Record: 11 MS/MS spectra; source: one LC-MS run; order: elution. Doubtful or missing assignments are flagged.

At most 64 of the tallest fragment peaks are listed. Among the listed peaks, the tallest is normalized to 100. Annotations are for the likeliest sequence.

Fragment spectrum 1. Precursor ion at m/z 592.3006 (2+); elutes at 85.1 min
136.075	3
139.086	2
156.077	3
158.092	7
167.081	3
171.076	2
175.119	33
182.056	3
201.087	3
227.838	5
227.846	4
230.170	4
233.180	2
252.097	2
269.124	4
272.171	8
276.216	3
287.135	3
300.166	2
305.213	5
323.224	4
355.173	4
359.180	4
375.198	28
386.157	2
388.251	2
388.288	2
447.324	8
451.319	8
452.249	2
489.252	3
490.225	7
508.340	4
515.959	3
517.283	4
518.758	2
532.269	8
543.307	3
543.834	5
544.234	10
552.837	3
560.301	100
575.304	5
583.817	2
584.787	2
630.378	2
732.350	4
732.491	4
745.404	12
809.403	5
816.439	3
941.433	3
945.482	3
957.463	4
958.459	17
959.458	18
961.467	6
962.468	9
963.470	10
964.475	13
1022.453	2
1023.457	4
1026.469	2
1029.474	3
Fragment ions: {"158.092": "y1-NH3", "175.119": "y1", "287.135": "y2-NH3", "305.213": "intact tag", "375.198": "y3", "452.249": "b1", "490.225": "y4", "560.301": "p-CH4SO++", "630.378": "b3-CH4SO", "732.350": "y6", "745.404": "b4-CH4SO", "809.403": "b4", "816.439": "b5-CH4SO", "945.482": "b6-CH4SO"}
Interpretation: [TMTpro]-M[Oxidation]IEDAER
Chance of being right: 0.99
From protein: Cystathionine beta-synthase (CBS, P35520) | Protein's organism: Homo sapiens | Observed mass: 1182.587 Da | Order not shown by the fragments: I2-E3, A5-E6

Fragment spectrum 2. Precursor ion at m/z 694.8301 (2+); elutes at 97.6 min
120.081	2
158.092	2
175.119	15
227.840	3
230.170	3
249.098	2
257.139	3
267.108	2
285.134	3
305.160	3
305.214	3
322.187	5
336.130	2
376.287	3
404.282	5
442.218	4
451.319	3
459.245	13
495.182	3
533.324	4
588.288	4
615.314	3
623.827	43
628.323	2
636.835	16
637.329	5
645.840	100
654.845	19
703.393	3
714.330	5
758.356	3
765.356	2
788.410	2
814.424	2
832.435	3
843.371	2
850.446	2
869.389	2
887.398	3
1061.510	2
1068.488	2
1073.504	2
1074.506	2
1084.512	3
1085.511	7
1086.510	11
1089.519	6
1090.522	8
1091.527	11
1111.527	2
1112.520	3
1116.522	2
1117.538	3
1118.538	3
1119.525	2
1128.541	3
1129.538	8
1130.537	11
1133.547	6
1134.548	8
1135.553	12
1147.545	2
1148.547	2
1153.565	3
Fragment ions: {"120.081": "imm F", "158.092": "y1-NH3", "175.119": "y1", "249.098": "int EH-H2O", "257.139": "int HF-CO", "267.108": "int EH", "285.134": "int HF", "305.160": "y2-NH3", "305.214": "intact tag", "322.187": "y2", "376.287": "a1", "404.282": "b1", "442.218": "y3-NH3", "459.245": "y3", "533.324": "b2", "588.288": "y4", "645.840": "p-H3PO4++", "703.393": "b4-H3PO4", "758.356": "y6-H3PO4", "832.435": "b5-H3PO4", "887.398": "y7-H3PO4"}
Interpretation: [TMTpro]-VET[Phospho]SEHFR
Chance of being right: 0.55
Competing matches: [TMTpro]-VETS[Phospho]EHFR (confidence 0.45)
These differ only in where the modification sits.
From protein: Lamina-associated polypeptide 2, isoforms beta/gamma (TMPO, P42167) | Protein's organism: Homo sapiens | Observed mass: 1387.646 Da

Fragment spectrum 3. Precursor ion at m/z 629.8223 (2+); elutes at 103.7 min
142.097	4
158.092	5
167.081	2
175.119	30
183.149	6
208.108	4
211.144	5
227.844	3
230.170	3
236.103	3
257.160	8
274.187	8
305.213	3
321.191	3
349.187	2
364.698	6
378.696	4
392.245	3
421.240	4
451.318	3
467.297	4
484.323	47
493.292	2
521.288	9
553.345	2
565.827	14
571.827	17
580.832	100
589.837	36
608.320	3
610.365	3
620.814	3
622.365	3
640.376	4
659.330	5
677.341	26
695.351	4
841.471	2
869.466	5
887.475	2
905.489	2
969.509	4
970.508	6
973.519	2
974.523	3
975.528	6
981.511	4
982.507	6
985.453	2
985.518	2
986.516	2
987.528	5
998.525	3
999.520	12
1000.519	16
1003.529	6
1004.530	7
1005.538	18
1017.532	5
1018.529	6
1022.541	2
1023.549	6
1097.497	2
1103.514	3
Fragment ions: {"158.092": "y1-NH3", "175.119": "y1", "183.149": "int PI-CO", "211.144": "int PI", "257.160": "y2-NH3", "274.187": "y2", "305.213": "intact tag", "392.245": "b1", "467.297": "y4-NH3", "484.323": "y4", "493.292": "a2", "521.288": "b2", "553.345": "y5-H3PO4", "580.832": "p-H3PO4++", "608.320": "b3", "620.814": "p-H2O++", "640.376": "y6-H3PO4", "677.341": "b4-H3PO4", "887.475": "b6-H3PO4", "985.453": "b6"}
Interpretation: [TMTpro]-SESS[Phospho]PIVR
Chance of being right: 0.99
From protein: Centromere protein C (CENPC, Q03188) | Protein's organism: Homo sapiens | Observed mass: 1257.630 Da | Order not shown by the fragments: P5-I6

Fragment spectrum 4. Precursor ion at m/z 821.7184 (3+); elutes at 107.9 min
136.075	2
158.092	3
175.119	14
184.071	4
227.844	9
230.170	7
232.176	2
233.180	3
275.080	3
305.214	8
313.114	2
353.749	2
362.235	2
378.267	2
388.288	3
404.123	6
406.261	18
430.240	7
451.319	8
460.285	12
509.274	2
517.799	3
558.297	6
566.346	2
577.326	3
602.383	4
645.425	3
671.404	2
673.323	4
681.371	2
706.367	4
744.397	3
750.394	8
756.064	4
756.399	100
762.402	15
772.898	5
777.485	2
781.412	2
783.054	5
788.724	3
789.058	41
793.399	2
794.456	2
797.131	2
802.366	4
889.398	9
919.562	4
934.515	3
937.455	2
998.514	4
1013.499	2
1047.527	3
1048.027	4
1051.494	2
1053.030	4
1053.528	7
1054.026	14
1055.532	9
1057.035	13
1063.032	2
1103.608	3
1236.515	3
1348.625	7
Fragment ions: {"158.092": "y1-NH3", "175.119": "y1", "305.214": "intact tag", "353.749": "y3++", "378.267": "a1", "406.261": "b1", "460.285": "y6-H3PO4++", "509.274": "y6++", "517.799": "y7-H3PO4++", "577.326": "b3", "706.367": "b4", "789.058": "p-H3PO4+++", "793.399": "b5", "919.562": "y6-H3PO4", "937.455": "b7", "1051.494": "b8", "1348.625": "b11-H3PO4"}
Interpretation: [TMTpro]-TGNESGSNLS[Phospho]DS[Phospho]GSVK[TMTpro]R
Chance of being right: 0.55
Competing matches: [TMTpro]-TGNESGSNLS[Phospho]DSGS[Phospho]VK[TMTpro]R (confidence 0.40)
These differ only in where the modification sits.
From protein: CAP-Gly domain-containing linker protein 2 (CLIP2, Q9UDT6) | Protein's organism: Homo sapiens | Observed mass: 2462.133 Da

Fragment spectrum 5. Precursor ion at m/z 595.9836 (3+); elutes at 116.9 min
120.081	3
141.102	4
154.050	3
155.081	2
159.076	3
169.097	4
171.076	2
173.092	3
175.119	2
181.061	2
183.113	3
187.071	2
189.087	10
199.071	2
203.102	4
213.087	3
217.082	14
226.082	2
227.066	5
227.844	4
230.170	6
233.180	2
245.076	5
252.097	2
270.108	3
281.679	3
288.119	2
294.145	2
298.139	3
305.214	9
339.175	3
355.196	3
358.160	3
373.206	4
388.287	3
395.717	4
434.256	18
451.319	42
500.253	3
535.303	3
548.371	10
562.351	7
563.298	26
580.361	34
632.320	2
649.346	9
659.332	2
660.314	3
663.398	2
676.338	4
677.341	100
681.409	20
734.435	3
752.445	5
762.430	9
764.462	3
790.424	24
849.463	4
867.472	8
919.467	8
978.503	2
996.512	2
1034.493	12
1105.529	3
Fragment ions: {"155.081": "int AT-H2O", "159.076": "int DA-CO", "173.092": "int AT", "187.071": "int DA", "217.082": "int ED-CO", "227.066": "int ED-H2O", "245.076": "int ED", "270.108": "int DAT-H2O", "281.679": "y2-H2O++", "288.119": "int DAT", "305.214": "intact tag", "358.160": "int IED", "434.256": "b1", "451.319": "y1", "535.303": "a2", "562.351": "y2-H2O", "563.298": "b2", "580.361": "y2", "649.346": "a3", "659.332": "b3-H2O", "660.314": "b3-NH3", "663.398": "y3-H2O", "677.341": "b3", "681.409": "y3", "734.435": "y4-H2O", "752.445": "y4", "762.430": "a4", "790.424": "b4", "849.463": "y5-H2O", "867.472": "y5", "919.467": "b5", "978.503": "y6-H2O", "996.512": "y6", "1034.493": "b6", "1105.529": "b7"}
Interpretation: [TMTpro]-EENIEDATEK[TMTpro]
Chance of being right: 0.99
From protein: High mobility group nucleosome-binding domain-containing protein 5 (HMGN5, P82970) | Protein's organism: Homo sapiens | Observed mass: 1784.929 Da | Order not shown by the fragments: none

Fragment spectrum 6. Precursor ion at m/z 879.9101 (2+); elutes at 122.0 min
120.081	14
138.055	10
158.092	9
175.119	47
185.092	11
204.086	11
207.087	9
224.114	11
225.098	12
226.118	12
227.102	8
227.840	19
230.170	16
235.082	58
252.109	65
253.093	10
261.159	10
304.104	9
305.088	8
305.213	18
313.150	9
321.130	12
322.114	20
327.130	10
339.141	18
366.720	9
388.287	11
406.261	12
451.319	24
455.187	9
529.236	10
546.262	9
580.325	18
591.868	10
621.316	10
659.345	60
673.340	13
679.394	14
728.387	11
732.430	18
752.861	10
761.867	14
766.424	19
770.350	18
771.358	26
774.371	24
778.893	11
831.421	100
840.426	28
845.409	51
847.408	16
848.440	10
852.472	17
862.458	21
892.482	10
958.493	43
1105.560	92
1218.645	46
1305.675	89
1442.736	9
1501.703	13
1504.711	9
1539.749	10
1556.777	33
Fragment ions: {"185.092": "b2", "305.213": "intact tag", "313.150": "b4", "451.319": "y1", "770.350": "b7"}
Interpretation: [Acetyl]-AAAGWRDGS[Phospho]GQEK[TMTpro]
Chance of being right: 0.90
From protein: Ras-related protein R-Ras2 (RRAS2, P62070) | Protein's organism: Homo sapiens | Observed mass: 1757.806 Da | Order not shown by the fragments: A1-A2, A3-G4, W5-D7, G8-E12

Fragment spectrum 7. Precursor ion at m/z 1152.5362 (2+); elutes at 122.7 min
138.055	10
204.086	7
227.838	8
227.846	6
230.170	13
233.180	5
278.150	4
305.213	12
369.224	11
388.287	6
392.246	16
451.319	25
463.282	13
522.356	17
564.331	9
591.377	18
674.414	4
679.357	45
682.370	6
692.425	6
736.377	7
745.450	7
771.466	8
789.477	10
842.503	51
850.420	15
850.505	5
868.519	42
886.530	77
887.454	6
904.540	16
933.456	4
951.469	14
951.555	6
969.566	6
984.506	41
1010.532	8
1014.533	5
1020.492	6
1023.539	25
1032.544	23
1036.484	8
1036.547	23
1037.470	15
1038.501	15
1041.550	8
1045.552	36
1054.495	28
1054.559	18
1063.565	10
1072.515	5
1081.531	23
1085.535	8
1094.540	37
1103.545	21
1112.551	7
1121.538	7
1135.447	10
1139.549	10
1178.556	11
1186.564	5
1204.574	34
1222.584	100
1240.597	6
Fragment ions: {"305.213": "intact tag", "392.246": "b1", "451.319": "y1", "463.282": "b2", "522.356": "y2", "564.331": "b3", "591.377": "y3-H3PO4", "679.357": "b4", "692.425": "y4-H3PO4", "736.377": "b5", "789.477": "y5-H3PO4", "850.420": "b6", "886.530": "y6-H3PO4", "887.454": "y5", "933.456": "b7-H2O", "951.469": "b7", "984.506": "y6", "1020.492": "b8-H2O", "1038.501": "b8", "1103.545": "p-H3PO4++", "1121.538": "b9-H2O", "1139.549": "b9", "1222.584": "b10-H3PO4"}
Interpretation: [TMTpro]-SATDGNTSTT[Phospho]PPTS[Phospho]AK[TMTpro]
Chance of being right: 0.95
From protein: Cullin-4B (CUL4B, Q13620) | Protein's organism: Homo sapiens | Observed mass: 2303.058 Da | Order not shown by the fragments: P12-S14

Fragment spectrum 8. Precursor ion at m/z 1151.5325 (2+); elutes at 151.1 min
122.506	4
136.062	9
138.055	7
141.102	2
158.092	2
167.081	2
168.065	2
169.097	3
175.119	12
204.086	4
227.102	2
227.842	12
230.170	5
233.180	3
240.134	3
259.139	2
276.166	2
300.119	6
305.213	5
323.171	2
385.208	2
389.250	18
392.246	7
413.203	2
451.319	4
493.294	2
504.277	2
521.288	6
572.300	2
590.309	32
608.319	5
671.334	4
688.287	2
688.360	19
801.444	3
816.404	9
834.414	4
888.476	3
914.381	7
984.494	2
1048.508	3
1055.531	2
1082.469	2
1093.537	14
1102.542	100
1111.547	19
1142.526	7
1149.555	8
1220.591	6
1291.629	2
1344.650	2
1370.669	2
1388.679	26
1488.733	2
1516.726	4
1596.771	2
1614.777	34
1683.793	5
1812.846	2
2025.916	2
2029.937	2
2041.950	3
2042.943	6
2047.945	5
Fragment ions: {"141.102": "int PA-CO", "158.092": "y1-NH3", "169.097": "int PA", "175.119": "y1", "227.102": "int PE", "240.134": "int PAA", "259.139": "y2-NH3", "276.166": "y2", "300.119": "int PSD", "305.213": "intact tag", "385.208": "int SLPS", "389.250": "y3", "392.246": "b1", "413.203": "int LPSD", "493.294": "a2", "504.277": "y4", "521.288": "b2", "590.309": "b3-H3PO4", "671.334": "y6-NH3", "688.287": "b3", "688.360": "y6", "801.444": "y7", "816.404": "b5-H3PO4", "888.476": "y8", "914.381": "b5", "984.494": "b7-H3PO4", "1048.508": "y9", "1055.531": "b8-H3PO4", "1082.469": "b7", "1102.542": "p-H3PO4++", "1142.526": "p-H2O++", "1149.555": "y10", "1220.591": "y11", "1291.629": "y12", "1370.669": "y13-H2O", "1388.679": "y13", "1516.726": "b12-H3PO4", "1596.771": "y15-H2O", "1614.777": "y15", "1683.793": "y16-H3PO4", "1812.846": "y17-H3PO4"}
Interpretation: [TMTpro]-SES[Phospho]PEPAATC[Carbamidomethyl]SLPSDLTR
Chance of being right: 0.99
From protein: CREB/ATF bZIP transcription factor (CREBZF, Q9NS37) | Protein's organism: Homo sapiens | Observed mass: 2301.050 Da | Order not shown by the fragments: P4-E5, P13-S14

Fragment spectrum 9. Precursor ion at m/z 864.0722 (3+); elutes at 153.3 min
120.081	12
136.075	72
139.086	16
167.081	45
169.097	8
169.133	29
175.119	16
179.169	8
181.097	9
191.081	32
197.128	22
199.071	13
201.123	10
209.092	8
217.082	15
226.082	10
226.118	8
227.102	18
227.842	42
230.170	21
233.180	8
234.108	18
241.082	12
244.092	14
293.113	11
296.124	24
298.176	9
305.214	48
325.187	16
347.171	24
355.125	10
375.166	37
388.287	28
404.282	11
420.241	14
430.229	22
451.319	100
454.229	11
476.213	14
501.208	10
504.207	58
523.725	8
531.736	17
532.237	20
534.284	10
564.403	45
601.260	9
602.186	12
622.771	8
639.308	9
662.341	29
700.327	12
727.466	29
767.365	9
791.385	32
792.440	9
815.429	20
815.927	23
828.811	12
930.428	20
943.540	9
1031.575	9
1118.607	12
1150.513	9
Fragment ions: {"136.075": "imm Y", "305.214": "intact tag", "420.241": "b1", "451.319": "y1", "534.284": "b2", "564.403": "y2", "662.341": "b3", "727.466": "y3", "791.385": "b4", "943.540": "y5"}
Interpretation: [TMTpro]-DNQES[Phospho]SDAELSSSEYIK[TMTpro]
Chance of being right: 0.55
Competing matches: [TMTpro]-DNQESS[Phospho]DAELSSSEYIK[TMTpro] (confidence 0.40)
These differ only in where the modification sits.
From protein: Chromosome alignment-maintaining phosphoprotein 1 (CHAMP1, Q96JM3) | Protein's organism: Homo sapiens | Observed mass: 2589.195 Da

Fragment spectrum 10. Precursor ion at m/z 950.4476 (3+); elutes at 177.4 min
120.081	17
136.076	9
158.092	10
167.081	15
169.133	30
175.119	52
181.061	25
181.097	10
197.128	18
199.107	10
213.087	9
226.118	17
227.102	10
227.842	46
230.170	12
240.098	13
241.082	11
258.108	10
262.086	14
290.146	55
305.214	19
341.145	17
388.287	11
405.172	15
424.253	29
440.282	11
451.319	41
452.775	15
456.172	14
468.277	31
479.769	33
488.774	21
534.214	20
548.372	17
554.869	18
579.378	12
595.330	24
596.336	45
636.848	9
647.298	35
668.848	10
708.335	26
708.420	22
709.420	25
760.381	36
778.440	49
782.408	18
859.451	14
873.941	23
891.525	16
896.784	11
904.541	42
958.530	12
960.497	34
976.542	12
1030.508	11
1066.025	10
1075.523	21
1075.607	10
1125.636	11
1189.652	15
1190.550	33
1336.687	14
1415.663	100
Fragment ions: {"136.076": "imm Y", "158.092": "y1-NH3", "175.119": "y1", "181.097": "int PT-H2O", "199.107": "int PT", "226.118": "int PQ", "262.086": "int NM[Oxidation]", "290.146": "y2", "305.214": "intact tag", "341.145": "int PQD", "405.172": "y3", "440.282": "a1", "456.172": "int PQDD", "468.277": "b1", "534.214": "y4", "596.336": "b2", "647.298": "y5", "708.335": "y12++", "709.420": "b3", "760.381": "y6", "778.440": "b4-H3PO4", "859.451": "y7", "960.497": "y8", "976.542": "b6-H3PO4", "1075.523": "y9", "1075.607": "b7-H3PO4", "1189.652": "b8-H3PO4", "1190.550": "y10", "1336.687": "b9-H3PO4", "1415.663": "y12"}
Interpretation: [TMTpro]-YQLS[Phospho]PTVNM[Oxidation]PQDDTVIIEDDR
Chance of being right: 0.98
From protein: Partitioning defective 3 homolog (PARD3, Q8TEW0) | Protein's organism: Homo sapiens | Observed mass: 2848.321 Da | Order not shown by the fragments: S4-M9, P10-Q11

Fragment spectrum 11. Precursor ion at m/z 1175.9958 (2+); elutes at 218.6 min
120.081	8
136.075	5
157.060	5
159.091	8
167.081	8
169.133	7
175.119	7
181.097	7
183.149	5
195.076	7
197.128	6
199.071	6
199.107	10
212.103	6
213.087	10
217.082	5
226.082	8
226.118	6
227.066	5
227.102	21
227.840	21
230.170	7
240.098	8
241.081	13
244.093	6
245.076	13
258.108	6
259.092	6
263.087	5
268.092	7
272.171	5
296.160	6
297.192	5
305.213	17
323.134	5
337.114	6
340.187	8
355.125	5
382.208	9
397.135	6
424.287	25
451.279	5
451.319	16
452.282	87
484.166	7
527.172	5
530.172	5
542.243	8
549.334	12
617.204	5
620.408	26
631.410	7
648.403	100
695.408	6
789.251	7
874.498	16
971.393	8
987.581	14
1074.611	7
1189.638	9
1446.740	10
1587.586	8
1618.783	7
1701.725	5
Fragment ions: {"120.081": "imm F", "169.133": "int PV-CO", "197.128": "int PV", "199.071": "int SE-H2O", "199.107": "int PE-CO", "217.082": "int SE", "227.102": "int PE", "240.098": "int QE-H2O", "241.081": "int EE-H2O", "244.093": "int DQ", "245.076": "y2-H2O", "258.108": "int QE", "259.092": "int EE", "263.087": "y2", "305.213": "intact tag", "340.187": "int PEL", "424.287": "a1", "452.282": "b1", "542.243": "int PELSD", "549.334": "b2", "620.408": "a3", "648.403": "b3", "874.498": "b5", "987.581": "b6", "1074.611": "b7", "1189.638": "b8", "1446.740": "b10", "1618.783": "b12"}
Interpretation: [TMTpro]-FPVPELSDQEGDSS[Phospho]SEED
Chance of being right: 0.40
Competing matches: [TMTpro]-FPVPELSDQEGDS[Phospho]SSEED (confidence 0.35); [TMTpro]-FPVPELSDQEGDSSS[Phospho]EED (confidence 0.25)
These differ only in where the modification sits.
From protein: Protein pelota homolog (PELO, Q9BRX2) | Protein's organism: Homo sapiens | Observed mass: 2349.977 Da

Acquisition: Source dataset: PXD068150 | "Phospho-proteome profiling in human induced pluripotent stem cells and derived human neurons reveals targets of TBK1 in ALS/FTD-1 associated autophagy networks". Material from Homo sapiens was analysed. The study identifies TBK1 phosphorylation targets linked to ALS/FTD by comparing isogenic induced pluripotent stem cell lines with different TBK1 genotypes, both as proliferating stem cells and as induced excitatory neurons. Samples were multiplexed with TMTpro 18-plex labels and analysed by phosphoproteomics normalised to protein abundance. Recorded for this sample: method: TMTpro 18-plex, Orbitrap HCD MS2. The protease here was trypsin. Method used for fragmentation: HCD.